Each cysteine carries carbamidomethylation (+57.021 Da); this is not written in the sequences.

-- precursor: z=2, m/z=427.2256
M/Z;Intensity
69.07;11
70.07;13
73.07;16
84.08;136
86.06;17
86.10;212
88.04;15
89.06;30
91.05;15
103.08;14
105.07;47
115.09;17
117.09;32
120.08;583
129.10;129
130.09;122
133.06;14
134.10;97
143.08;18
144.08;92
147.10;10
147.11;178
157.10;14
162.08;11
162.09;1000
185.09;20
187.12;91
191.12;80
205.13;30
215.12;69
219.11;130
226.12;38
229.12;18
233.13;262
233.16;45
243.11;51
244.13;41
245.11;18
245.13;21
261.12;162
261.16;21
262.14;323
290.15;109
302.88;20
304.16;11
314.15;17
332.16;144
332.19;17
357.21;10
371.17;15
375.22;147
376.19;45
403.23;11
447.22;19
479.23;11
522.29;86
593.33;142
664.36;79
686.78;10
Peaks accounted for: y1 +K at 147.11; y2 +D at 262.14; y3 +I at 375.22; y4 +F at 522.29; y5 +A at 593.33; y6 +A at 664.36; b2 +(+42.01)-FA at 261.12; b3 +A at 332.16; b4 +F at 479.23; y1-H2O at 129.10; y1-NH3 at 130.09; y2-H2O at 244.13; y2-NH3 at 245.11; y3-H2O at 357.21; b2-H2O at 243.11; b3-H2O at 314.15; a1 at 162.09; a2 at 233.13; a3 at 304.16; int(AA-CO) at 115.09; int(AA) at 143.08; int(AF-CO) at 191.12; int(AF) at 219.11; int(ID) at 229.12; int(FI-CO) at 233.16; int(FI) at 261.16; int(AAF) at 290.15; int(AFI) at 332.19; int(FID) at 376.19; int(AAFI) at 403.23; int(AFID) at 447.22; Imm-K-NH3 at 84.08; Imm-L/I at 86.10; Imm-D at 88.04; Imm-F at 120.08
Proposed peptide: (+42.01)-FAAFIDK (prob. 90%)
Modified residues: acetylation on the N-terminus; Chemical formula: C42H60N8O11; Calculated monoisotopic mass: 852.4382 Da; Error: -1.8 ppm; Matched intensity: 85%; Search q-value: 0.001

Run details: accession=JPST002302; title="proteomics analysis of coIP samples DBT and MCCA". organism=Mus musculus. Digest: trypsin. Instrument and fragmentation method: Q Exactive, HCD.